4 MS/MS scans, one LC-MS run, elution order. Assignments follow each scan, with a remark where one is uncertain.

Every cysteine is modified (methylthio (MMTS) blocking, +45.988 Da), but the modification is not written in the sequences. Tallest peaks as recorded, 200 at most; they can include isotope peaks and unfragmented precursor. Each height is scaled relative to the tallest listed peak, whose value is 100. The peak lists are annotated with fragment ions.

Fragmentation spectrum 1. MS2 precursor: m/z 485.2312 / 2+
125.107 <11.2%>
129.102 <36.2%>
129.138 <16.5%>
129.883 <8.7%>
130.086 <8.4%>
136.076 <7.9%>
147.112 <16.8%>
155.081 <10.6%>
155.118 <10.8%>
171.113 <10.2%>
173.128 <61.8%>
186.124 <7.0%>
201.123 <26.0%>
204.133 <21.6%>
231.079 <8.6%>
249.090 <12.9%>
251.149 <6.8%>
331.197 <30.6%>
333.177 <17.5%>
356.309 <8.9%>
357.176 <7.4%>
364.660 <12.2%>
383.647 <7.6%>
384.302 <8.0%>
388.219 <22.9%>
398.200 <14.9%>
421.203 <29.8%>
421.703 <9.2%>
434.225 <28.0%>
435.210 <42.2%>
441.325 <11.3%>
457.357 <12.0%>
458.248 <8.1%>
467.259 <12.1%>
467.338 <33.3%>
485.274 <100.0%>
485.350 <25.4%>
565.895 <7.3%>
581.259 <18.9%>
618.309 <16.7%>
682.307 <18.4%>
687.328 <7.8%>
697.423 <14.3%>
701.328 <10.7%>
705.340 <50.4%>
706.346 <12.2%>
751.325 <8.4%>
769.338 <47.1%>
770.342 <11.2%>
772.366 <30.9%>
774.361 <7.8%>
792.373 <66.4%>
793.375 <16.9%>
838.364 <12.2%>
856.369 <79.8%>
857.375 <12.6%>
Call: not identified
Observed mass: 968.448 Da

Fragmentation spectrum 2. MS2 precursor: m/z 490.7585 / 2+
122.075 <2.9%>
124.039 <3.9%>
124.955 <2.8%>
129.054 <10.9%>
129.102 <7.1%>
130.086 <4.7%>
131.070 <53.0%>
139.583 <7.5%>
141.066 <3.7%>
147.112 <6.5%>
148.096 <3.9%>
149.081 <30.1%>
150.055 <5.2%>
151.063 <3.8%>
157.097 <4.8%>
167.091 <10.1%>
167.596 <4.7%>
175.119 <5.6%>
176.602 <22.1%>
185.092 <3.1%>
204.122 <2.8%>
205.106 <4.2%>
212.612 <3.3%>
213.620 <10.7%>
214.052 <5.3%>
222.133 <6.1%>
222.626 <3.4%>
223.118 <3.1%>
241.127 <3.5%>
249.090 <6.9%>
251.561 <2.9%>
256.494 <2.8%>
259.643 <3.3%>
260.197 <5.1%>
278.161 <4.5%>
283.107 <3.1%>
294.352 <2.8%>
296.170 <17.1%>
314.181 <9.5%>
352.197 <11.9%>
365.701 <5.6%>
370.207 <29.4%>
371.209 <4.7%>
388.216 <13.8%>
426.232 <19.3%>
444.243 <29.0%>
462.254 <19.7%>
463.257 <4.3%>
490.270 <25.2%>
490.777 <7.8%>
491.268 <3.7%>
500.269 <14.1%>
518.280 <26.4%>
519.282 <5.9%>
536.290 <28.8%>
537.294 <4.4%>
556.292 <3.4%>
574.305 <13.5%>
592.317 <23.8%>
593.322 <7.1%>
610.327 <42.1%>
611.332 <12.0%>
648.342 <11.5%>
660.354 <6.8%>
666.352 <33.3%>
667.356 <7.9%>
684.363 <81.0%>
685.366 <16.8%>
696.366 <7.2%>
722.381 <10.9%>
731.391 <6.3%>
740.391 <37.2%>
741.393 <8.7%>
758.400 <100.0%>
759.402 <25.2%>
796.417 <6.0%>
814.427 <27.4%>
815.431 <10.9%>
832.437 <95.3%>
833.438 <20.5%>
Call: no reliable match
Observed mass: 979.502 Da

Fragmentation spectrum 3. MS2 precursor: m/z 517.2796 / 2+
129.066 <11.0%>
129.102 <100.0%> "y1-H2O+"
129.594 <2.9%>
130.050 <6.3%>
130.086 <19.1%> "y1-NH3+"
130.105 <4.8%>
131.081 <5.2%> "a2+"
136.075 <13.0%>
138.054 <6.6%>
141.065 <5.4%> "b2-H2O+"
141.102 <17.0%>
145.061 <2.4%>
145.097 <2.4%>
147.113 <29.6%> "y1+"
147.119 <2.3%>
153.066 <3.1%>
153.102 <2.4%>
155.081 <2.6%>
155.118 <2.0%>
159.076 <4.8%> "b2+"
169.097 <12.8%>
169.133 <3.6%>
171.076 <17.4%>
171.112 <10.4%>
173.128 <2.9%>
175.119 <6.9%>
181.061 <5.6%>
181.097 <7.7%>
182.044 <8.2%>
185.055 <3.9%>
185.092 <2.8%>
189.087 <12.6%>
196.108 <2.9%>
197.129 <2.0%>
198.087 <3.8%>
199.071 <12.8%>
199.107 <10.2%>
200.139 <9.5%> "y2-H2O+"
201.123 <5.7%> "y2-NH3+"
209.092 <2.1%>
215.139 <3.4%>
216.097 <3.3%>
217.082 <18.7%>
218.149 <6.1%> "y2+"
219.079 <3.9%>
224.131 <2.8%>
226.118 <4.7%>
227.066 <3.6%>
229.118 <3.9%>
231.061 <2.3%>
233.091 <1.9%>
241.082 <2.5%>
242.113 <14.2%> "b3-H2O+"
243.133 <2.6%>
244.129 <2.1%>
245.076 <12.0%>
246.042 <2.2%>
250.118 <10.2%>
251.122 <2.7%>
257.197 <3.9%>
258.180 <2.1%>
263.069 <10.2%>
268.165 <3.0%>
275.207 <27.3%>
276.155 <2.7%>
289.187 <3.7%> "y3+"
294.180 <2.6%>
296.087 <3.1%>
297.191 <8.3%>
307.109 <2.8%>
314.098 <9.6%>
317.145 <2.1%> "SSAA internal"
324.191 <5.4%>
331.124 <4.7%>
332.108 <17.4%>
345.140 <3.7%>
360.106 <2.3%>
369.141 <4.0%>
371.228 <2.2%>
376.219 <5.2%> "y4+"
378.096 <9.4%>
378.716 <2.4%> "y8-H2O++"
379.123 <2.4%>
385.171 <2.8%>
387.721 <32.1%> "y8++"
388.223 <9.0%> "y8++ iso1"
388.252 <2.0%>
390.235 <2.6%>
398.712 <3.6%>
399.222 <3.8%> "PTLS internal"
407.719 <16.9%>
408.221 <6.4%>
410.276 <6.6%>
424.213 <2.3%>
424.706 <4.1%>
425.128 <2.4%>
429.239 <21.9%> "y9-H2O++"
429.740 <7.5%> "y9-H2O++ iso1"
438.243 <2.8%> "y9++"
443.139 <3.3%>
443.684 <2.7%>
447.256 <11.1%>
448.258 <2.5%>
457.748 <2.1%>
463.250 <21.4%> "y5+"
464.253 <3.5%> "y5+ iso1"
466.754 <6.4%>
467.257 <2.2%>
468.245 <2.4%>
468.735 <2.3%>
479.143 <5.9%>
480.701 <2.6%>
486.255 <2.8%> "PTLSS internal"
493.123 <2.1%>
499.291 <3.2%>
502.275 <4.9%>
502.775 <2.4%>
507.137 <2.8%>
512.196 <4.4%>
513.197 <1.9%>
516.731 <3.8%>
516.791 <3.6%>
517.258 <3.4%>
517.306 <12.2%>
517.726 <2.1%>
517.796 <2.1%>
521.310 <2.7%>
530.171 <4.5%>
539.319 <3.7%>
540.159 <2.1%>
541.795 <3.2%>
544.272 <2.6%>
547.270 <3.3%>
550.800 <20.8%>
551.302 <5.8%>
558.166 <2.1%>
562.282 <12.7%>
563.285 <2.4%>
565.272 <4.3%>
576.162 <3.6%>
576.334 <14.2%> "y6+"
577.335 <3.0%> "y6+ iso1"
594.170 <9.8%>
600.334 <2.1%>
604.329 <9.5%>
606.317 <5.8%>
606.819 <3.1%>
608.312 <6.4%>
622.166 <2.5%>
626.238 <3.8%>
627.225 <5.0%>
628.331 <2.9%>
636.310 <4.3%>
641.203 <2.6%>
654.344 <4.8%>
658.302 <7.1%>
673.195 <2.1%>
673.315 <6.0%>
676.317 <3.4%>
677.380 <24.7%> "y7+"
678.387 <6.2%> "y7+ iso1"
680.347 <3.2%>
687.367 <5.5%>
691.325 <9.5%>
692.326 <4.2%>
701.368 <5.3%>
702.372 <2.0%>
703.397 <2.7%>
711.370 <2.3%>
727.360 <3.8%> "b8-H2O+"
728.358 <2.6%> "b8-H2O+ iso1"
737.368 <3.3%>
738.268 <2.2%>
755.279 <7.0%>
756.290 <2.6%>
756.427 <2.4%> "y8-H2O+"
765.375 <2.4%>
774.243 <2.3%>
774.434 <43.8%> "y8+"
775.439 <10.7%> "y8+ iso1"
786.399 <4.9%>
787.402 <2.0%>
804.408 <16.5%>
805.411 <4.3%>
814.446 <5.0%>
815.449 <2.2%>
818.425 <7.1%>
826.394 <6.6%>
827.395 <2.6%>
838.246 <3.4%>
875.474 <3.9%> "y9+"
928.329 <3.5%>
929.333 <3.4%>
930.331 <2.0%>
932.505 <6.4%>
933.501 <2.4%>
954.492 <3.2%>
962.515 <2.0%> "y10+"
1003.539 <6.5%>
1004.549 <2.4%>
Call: ASTPTLSSAAK
Confidence: confident
Elemental formula: C43H76N12O17; Matched intensity: 34%; Backbone bonds with an ion: 10 of 10; Observed mass: 1032.545 Da; Order taken from the database: none

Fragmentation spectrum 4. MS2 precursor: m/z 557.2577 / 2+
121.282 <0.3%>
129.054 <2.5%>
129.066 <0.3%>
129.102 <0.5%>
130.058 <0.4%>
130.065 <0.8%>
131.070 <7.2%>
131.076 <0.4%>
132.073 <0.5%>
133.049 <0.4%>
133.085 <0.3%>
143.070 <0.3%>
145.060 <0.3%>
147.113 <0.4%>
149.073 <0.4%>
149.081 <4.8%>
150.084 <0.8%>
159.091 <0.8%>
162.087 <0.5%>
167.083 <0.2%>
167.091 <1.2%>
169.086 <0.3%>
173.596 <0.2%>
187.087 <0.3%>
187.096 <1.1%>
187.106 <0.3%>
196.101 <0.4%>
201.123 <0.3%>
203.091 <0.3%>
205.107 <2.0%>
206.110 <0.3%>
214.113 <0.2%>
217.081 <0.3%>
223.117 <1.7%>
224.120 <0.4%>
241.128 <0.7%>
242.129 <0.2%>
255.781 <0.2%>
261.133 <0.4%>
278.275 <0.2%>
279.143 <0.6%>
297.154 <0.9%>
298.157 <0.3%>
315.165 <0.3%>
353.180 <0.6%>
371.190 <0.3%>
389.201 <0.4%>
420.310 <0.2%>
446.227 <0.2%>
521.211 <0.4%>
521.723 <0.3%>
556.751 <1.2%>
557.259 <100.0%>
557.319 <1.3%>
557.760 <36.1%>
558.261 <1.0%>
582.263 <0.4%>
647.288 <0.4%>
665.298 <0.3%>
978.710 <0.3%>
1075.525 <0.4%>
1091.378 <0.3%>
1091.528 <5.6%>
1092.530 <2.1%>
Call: no peptide assigned
Observed mass: 1112.501 Da

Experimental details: The sample was prepared from Marchantia polymorpha. Proteins were subjected to digestion with trypsin. Precursors were fragmented using HCD; instrument: Orbitrap Exploris 480.